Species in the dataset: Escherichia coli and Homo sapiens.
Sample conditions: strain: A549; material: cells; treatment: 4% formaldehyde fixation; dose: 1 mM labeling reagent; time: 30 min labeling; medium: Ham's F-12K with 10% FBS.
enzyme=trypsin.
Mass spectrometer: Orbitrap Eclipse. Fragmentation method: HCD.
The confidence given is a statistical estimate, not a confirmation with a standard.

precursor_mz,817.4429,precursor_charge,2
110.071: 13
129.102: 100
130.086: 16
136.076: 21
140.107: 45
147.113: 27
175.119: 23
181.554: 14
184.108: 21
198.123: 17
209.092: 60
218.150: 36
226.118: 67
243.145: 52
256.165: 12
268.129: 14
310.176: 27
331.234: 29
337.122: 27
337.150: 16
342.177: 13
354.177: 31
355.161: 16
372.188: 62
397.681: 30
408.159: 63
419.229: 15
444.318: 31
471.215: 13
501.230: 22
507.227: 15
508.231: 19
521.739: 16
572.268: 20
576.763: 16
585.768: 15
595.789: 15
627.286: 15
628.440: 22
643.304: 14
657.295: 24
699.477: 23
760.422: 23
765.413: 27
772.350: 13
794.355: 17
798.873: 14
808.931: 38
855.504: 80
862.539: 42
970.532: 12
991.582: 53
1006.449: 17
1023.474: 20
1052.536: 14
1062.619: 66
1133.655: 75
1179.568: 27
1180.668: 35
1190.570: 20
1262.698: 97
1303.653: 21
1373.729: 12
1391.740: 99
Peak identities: y1 = 147.113 | y2 = 218.150 | y3 = 331.234 | y4 = 444.318 | y5 = 628.440 | y6 = 699.477 | y7 = 862.539 | y8 = 991.582 | y9 = 1062.619 | y10 = 1133.655 | y11 = 1262.698 | y12 = 1391.740 | y13++ = 760.422 | b2 = 243.145 | b3 = 372.188 | b4 = 501.230 | b5 = 572.268 | b6 = 643.304 | b7 = 772.350 | b9 = 1006.449 | b10 = 1190.570 | b10++ = 595.789 | b11 = 1303.653 | y1-H2O = 129.102 | y1-NH3 = 130.086 | y12-H2O = 1373.729 | b2-NH3 = 226.118 | b3-H2O = 354.177 | b3-NH3 = 355.161 | prec-NH3++ = 808.931 | AK[Propionyl] internal = 256.165 | YAK[Propionyl] internal = 419.229 | Imm-Y = 136.076
Likeliest peptide: NKEEAAEYAK[Propionyl]LLAK - 0.90
Modifications: propionylation on K10 | Theoretical neutral mass: 1632.8723 Da | Explained intensity: 61% | Bond coverage: 13 of 13 | Protein match: Small ribosomal subunit protein eS6 (RPS6, P62753) | Measured neutral mass: 1632.871 Da | Residues the ladder does not order: none